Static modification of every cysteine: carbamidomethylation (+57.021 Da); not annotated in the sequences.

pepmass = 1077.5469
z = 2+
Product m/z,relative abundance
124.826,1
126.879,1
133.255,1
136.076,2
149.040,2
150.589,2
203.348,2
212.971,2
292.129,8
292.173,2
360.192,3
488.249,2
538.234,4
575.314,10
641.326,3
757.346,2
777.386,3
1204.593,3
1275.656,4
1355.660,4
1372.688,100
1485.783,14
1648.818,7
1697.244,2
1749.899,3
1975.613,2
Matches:
  YGALTYLPAWQLSDASLER (99%)
Chemical formula: C99H148N24O30
Calculated mass: 2153.0793 Da
Error: -0.0 ppm
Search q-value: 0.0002
Organism: Trichoplusia ni
Neutral mass: 2153.079 Da
Interpreted peaks:
575.314  y5
777.386  y7 +SD
1204.593  y10 +WQL
1275.656  y11 +A
1372.688  y12 +P
1485.783  y13 +L
1648.818  y14 +Y
1749.899  y15 +T
292.129  b3 +YGA
1355.660  y12-NH3
488.249  b5-H2O
136.076  imm Y

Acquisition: The study's record names Spodoptera frugiperda and Trichoplusia ni. Protease for the digest: trypsin. Fragments with a clear isotope pattern were recalculated as singly charged ions.